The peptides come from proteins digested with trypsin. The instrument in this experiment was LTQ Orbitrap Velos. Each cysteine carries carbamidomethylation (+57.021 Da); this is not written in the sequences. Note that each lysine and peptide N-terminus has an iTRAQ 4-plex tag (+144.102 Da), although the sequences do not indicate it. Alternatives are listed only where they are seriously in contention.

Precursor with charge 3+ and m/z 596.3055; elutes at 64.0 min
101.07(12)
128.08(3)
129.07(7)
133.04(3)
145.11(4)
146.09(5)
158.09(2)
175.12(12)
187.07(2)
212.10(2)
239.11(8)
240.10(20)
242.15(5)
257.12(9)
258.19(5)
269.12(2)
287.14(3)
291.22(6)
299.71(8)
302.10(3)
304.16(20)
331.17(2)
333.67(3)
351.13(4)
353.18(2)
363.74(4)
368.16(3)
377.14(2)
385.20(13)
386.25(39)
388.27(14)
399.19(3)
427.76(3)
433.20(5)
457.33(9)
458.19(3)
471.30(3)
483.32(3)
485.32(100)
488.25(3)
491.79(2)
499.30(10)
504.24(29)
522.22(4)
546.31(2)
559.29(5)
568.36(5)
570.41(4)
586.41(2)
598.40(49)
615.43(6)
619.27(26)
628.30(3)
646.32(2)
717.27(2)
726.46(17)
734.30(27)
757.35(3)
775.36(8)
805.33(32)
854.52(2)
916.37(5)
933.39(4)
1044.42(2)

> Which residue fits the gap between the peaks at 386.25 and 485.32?
Gap of 99.07 observed, consistent with residue mass 99.07 for valine (V).

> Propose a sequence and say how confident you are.
1. IQVLQQQADDAEER	almost certain, 99%

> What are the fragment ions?
101.07: imm. Q
145.11: whole tag
158.09: y1-NH3
175.12: y1
187.07: internal AD
242.15: internal LQ
257.12: internal QQ
258.19: b1
287.14: y2-NH3
302.10: internal ADD
304.16: y2
386.25: b2
433.20: y3
457.33: a3
458.19: y8-H2O^2+
485.32: b3
504.24: y4
522.22: y9-H2O^2+
570.41: a4
598.40: b4
619.27: y5
717.27: y6-NH3
726.46: b5
734.30: y6
805.33: y7
854.52: b6
916.37: y8-NH3
933.39: y8
1044.42: y9-NH3

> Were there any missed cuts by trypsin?
None.